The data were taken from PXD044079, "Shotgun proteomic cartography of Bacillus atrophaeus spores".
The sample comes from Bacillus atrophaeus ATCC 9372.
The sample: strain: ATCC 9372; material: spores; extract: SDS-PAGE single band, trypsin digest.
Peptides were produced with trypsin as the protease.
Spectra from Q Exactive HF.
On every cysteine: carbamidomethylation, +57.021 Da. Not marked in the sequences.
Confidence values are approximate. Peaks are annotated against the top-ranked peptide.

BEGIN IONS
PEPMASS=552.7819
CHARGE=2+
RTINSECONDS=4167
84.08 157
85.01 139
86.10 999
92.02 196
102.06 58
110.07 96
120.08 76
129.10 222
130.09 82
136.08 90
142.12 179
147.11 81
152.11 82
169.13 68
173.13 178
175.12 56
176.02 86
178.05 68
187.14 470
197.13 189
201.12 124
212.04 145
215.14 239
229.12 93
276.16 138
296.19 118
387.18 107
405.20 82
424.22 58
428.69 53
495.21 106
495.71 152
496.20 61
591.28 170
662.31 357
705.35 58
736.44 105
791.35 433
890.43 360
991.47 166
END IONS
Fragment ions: y1 +K = 147.11; y3 +EE = 405.20; y4 +W = 591.28; y5 +A = 662.31; y6 +E = 791.35; y7 +V = 890.43; y8 +T = 991.47; b2 +LT = 215.14; y1-H2O = 129.10; y1-NH3 = 130.09; y3-H2O = 387.18; b2-H2O = 197.13; b3-H2O = 296.19; a2 = 187.14; int TV-CO = 173.13; int TV = 201.12; int VE = 229.12; Imm-K-NH3 = 84.08; Imm-L/I = 86.10; Imm-E = 102.06
Assignment: LTVEAWEEK
How sure: 99%
Mods: none
Share of listed intensity explained: 70%
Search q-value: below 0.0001
Source protein: 6-phospho-alpha-glucosidase (BATR1942_01695, A0ABN3Z6S0)
Position in protein: 394-402